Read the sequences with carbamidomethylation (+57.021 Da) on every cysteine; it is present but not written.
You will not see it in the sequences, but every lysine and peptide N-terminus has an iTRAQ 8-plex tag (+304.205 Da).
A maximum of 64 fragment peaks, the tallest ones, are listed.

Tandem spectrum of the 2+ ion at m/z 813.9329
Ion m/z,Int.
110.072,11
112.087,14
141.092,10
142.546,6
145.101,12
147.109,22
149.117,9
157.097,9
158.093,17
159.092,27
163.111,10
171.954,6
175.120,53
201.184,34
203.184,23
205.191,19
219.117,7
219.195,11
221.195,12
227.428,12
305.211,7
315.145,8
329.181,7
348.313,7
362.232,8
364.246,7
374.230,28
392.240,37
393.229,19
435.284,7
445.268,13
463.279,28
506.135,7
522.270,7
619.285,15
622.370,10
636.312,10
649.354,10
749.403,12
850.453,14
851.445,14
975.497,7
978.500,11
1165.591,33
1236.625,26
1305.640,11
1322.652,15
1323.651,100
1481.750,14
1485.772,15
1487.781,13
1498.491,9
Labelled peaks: 175.12 (y1) | 393.23 (y3) | 522.27 (y4) | 636.31 (y5) | 749.40 (y6) | 850.45 (y7) | 978.50 (y8) | 392.24 (b1) | 463.28 (b2) | 649.35 (b3) | 158.09 (y1-NH3) | 619.29 (y5-NH3) | 445.27 (b2-H2O) | 364.25 (a1) | 435.28 (a2) | 329.18 (internal TLN) | 112.09 (imm R-NH3) | 159.09 (imm W) | 305.21 (intact tag)
Possible sequences: {"SAWQTLNEFAR": "high, 99%"}
PTMs: only the fixed ones; Theoretical neutral mass: 1625.8469 Da; Precursor mass error: +2.7 ppm; Explained intensity: 37%; Measured neutral mass: 1625.851 Da

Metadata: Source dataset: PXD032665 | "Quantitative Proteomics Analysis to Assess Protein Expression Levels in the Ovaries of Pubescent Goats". Sample: Capra hircus. Experimental condition: strain: Anhui white goat; material: ovary; itraq mix: prepubertal and pubertal ovaries. Digest: trypsin. The instrument was Q Exactive HF.